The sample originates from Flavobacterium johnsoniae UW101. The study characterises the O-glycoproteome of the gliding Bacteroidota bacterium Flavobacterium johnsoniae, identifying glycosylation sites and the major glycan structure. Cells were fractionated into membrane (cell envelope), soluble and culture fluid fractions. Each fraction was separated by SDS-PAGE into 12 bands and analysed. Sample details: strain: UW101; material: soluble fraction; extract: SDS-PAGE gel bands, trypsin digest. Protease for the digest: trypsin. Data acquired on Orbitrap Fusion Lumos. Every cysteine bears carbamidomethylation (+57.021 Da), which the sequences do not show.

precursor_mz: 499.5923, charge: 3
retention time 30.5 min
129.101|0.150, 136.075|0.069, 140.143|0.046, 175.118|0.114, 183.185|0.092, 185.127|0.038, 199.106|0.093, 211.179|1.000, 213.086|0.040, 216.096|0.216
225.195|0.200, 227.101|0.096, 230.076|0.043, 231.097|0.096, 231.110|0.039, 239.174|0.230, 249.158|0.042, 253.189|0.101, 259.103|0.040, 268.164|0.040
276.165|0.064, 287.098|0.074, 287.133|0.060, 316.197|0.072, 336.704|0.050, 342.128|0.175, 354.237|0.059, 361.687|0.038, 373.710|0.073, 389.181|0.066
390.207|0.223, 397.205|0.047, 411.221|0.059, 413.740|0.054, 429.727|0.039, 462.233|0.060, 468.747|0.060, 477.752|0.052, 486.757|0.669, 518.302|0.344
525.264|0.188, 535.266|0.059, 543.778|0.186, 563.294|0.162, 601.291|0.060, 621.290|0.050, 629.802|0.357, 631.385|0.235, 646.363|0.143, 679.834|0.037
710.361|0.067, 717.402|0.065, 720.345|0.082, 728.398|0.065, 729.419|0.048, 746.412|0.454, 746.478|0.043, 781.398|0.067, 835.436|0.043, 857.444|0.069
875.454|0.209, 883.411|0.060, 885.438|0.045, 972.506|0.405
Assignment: (+26)-IVGDNPEDIKNTR, strong, 90%
Modifications: an acetaldehyde adduct on the N-terminus | Calculated mass: 1495.7631 Da | Precursor error: -5.3 ppm | Explained intensity: 71% | Backbone bonds with an ion: 11 of 12 | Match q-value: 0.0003 | Organism: Flavobacterium johnsoniae
Peak assignments: a2 at 211.179 | y8^2 at 486.757 | y6 at 746.412 | y8 at 972.506 | y11^2 at 629.802 | y4 at 518.302 | y5 at 631.385 | b2 at 239.174 | y3 at 390.207 | int NT at 216.096 | y7 at 875.454 | b5 at 525.264 | y9^2 at 543.778 | int PED at 342.128 | y1 at 175.118 | int PE at 227.101 | int PE-CO at 199.106 | int GDN at 287.098 | y6^2 at 373.710 | y5^2 at 316.197 | y7-H2O at 857.444 | y6-H2O at 728.398 | y2 at 276.165 | y10^2 at 601.291 | y9-NH3^2 at 535.266 | b4 at 411.221 | y8-H2O^2 at 477.752 | y11-NH3^2 at 621.290 | int DN at 230.076